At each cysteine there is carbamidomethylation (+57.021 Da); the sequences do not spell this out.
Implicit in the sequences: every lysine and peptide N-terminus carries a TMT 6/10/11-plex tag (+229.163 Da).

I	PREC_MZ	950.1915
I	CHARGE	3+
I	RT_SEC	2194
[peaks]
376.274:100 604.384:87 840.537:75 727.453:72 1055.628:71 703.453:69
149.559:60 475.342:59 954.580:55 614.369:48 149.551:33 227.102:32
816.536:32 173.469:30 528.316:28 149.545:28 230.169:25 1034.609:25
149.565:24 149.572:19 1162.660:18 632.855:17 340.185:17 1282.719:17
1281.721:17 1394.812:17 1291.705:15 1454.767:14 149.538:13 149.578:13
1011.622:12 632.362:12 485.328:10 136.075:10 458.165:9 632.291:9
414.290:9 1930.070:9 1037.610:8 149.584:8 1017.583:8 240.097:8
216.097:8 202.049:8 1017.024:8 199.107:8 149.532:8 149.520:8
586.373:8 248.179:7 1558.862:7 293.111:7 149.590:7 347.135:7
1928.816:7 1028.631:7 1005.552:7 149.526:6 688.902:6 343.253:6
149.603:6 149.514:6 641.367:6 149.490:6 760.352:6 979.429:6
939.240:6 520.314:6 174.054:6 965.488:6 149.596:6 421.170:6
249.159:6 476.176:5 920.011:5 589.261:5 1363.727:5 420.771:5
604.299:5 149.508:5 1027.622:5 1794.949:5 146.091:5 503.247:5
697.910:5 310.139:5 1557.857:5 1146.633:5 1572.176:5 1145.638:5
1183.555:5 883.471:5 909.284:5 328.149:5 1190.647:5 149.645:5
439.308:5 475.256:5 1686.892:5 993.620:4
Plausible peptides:
* IAAEILNTPELYEQW[+31.9898]LVEVK [90%]
Mods: dioxidation on W15 | Chemical formula: C126[13C]8H212N26[15N]2O39 | Matched intensity: 65% | Bond coverage: 18 of 19 | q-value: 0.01 | Taxon: Chaetomium thermophilum | Precursor neutral mass: 2847.553 Da
Peaks accounted for:
* 376.27 = y1
* 604.38 = y3
* 840.54 = b6
* 727.45 = b5
* 1055.63 = b8
* 703.45 = y4
* 475.34 = y2
* 954.58 = b7
* 614.37 = b4
* 227.10 = int(PE)
* 816.54 = y5
* 230.17 = whole tag
* 1034.61 = y6
* 1162.66 = y7
* 340.19 = int(PEL)
* 1282.72 = b10 M+1
* 1281.72 = b10
* 1394.81 = b11
* 1291.71 = y8
* 1454.77 = y9
* 485.33 = b3
* 136.08 = imm. Y
* 458.17 = int(EQW[+31.9898]-H2O)
* 632.29 = int(PELYE)
* 414.29 = b2
* 1037.61 = b8-H2O
* 1017.58 = y6-NH3
* 216.10 = int(NT)
* 199.11 = int(TP)
* 586.37 = y3-H2O
* 1558.86 = b12 M+1
* 293.11 = int(YE)
* 347.14 = int(QW[+31.9898])
* 343.25 = b1
* 760.35 = int(PELYEQ)
* 421.17 = int(YEQ)
* 476.18 = int(EQW[+31.9898])
* 589.26 = int(EQW[+31.9898]L)
* 503.25 = int(PELY)
* 310.14 = int(TPE-H2O)
* 1557.86 = b12
* 1146.63 = y7-NH3 M+1
* 1145.64 = y7-NH3
* 328.15 = int(TPE)

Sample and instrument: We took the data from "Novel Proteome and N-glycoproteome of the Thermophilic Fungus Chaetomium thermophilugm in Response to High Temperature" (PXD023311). Source species: Thermochaetoides thermophila. Conditions of this sample: strain: CGMCC 3.17990; material: mycelium; medium: CCM medium; time: 3 days growth; temperature: 30, 50 and 55 °C mixed in one TMT set; fraction: 5. Proteins were proteolysed with trypsin. Mass spectrometer: Q Exactive Plus. Fragmentation method: HCD.